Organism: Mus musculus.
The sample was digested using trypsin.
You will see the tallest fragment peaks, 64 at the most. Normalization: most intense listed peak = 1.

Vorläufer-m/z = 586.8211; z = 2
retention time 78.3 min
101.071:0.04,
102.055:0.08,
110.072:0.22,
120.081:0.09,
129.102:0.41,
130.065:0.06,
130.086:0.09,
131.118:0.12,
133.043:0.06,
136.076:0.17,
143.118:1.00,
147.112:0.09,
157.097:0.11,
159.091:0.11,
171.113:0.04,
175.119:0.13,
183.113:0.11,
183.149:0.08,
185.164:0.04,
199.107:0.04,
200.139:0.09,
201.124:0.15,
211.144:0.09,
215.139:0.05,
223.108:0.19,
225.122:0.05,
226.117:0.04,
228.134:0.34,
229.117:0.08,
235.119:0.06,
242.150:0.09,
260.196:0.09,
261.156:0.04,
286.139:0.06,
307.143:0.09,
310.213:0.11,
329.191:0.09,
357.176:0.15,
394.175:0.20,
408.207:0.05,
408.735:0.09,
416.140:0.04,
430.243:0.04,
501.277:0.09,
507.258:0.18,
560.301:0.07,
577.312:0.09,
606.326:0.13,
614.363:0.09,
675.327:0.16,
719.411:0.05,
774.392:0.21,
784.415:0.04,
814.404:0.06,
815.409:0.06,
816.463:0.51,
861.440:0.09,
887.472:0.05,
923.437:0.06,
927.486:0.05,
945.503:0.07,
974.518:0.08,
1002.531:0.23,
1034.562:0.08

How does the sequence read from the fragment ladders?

The precursor at m/z 586.8211 with charge 2+ has a neutral mass of 1171.628 Da.

y series, read from the C-terminus, starting from water plus a proton (19.018):
y1 147.112: +128.094 = K
y2 307.143: +160.031 = C(+57.02)
y3 394.175: +87.032 = S
y4 507.258: +113.083 = L/I
y5 606.326: +99.068 = V
y6 719.411: +113.085 = L/I
y7 816.463: +97.052 = P
y8 945.503: +129.040 = E
y9 1002.531: +57.028 = G
Mass difference, last y ion to MH+: 170.10 = L/I with the terminal +57.02

From a start of one proton (1.007), the b ions read from the N-terminal end:
b1 171.113: +170.106 = L/I with the terminal +57.02
b2 228.134: +57.021 = G
b3 357.176: +129.042 = E

[Carbamidomethyl]-IGEPLVLSC[Carbamidomethyl]K, calculated mass 1171.627 Da, is the peptide that was matched. These steps cannot tell L from I.

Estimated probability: 0.90
Fragment ions: a1 at 143.118; y7 at 816.463; y1-H2O at 129.102; b2 at 228.134; y9 at 1002.531; y3 at 394.175; y4 at 507.258; int(LS) at 201.124; b3 at 357.176; y5 at 606.326; int(PLV) at 310.213; int(LS-H2O) at 183.113; int(PL) at 211.144; y1-NH3 at 130.086; a2 at 200.139; y2 at 307.143; y7 2+ at 408.735; y1 at 147.112; Imm-E at 102.055; int(PL-CO) at 183.149; y8 at 945.503; Imm-C(cam) at 133.043; y6 at 719.411; y8-H2O at 927.486; b1 at 171.113